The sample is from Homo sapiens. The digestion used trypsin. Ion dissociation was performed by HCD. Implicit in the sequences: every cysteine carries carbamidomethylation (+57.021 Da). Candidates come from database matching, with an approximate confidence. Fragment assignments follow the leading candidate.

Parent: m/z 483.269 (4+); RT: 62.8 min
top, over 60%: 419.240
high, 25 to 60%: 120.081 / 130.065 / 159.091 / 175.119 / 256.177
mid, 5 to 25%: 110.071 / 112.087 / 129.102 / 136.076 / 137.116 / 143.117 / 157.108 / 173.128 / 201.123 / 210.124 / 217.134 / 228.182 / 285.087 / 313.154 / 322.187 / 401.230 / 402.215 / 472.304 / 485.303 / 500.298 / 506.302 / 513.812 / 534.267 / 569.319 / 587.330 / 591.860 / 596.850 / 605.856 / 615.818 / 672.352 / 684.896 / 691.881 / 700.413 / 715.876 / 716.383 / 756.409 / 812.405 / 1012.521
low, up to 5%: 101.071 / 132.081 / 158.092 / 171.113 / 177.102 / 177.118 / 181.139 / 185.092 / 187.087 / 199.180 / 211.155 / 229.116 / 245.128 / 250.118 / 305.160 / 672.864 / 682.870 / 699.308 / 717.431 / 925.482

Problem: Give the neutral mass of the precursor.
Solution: Using (m/z − 1.00728) × 4, the mass is 1929.047 Da.

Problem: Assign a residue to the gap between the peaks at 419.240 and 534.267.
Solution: The difference is 115.027, which corresponds to aspartate (D), residue mass 115.027.

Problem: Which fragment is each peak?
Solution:
ion	m/z
imm R-NH3	112.087
b2-NH3^2+	120.081
y1-H2O	157.108
y1-NH3	158.092
imm W	159.091
internal SL-CO	173.128
y1	175.119
b3^2+	177.118
internal PS	185.092
internal SL	201.123
y3^2+	210.124
internal PF-CO	217.134
a2	228.182
internal PF	245.128
b2	256.177
y2-NH3	305.160
y2	322.187
y3-H2O	401.230
y3-NH3	402.215
y3	419.240
a4	472.304
b8^2+	485.303
b4	500.298
b9^2+	513.812
y4	534.267
b5-H2O	569.319
b5	587.330
b11-H2O^2+	596.850
b11^2+	605.856
y10^2+	615.818
b6	700.413
y12^2+	715.876
y12^2+ isotope	716.383
b13^2+	756.409

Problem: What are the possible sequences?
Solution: RVPFSLLRGPSWDPFR (very strong)

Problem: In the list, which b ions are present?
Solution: b2, b3, b4, b5, b6, b8, b9, b11 and b13.